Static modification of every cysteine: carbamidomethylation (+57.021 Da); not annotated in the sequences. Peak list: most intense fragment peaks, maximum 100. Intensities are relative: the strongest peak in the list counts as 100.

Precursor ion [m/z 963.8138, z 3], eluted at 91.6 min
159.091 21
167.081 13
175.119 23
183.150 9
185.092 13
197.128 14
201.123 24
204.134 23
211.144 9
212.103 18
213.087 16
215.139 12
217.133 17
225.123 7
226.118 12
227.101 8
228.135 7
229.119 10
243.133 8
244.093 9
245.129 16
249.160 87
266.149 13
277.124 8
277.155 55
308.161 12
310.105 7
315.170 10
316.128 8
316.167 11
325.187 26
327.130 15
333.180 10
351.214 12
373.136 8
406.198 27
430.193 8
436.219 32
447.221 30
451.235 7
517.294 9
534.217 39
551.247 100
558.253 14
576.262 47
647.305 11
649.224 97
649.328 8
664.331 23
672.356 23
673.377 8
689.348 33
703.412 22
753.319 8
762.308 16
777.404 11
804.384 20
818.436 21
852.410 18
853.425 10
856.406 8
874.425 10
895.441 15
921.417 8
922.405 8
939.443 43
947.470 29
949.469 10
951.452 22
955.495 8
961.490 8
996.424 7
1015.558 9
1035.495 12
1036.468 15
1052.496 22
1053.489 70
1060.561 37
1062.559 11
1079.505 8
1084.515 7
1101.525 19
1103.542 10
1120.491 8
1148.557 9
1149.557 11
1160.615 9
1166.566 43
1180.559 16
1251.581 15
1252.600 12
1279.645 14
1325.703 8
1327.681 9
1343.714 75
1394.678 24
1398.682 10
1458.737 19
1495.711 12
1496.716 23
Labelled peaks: y1+ +R (175.119), y7+ (804.384), y8+ +F (951.452), y9+ +T (1052.496), y10+ +Q (1180.559), y11+ +A (1251.581), y12+ +F (1398.682), y13+ +P (1495.711), y18++ (1015.558), b2+ +DL (229.119), b10+ (1101.525), b13+ +PPV (1394.678), y9-NH3+ (1035.495), b10-NH3+ (1084.515), b13-NH3++ (689.348), b18-NH3++ (961.490), a2+ (201.123)
ID: DLQGMEGEKLPPVPFAQTFGTNLEDR
Posterior probability: 90%
PTMs: none | Chemical formula: C127H197N33O42S | Calculated monoisotopic mass: 2888.4015 Da | Bonds covered: 11 of 25 | Source protein: Microtubule-associated protein 2 (Map2, P20357) | Residues: 210-235 | Neutral mass: 2888.420 Da

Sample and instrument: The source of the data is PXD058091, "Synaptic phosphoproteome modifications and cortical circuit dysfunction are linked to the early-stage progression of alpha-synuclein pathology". This one is from Mus musculus. The sample: strain: C57; material: sensorimotor cortex homogenate; treatment: alpha-synuclein preformed fibrils; time: 3 months post-injection; extract: phosphopeptide enrichment (PolyMAC). Digestion of the proteins employed trypsin. The measurements used Orbitrap Fusion Lumos as the mass spectrometer and HCD for fragmentation.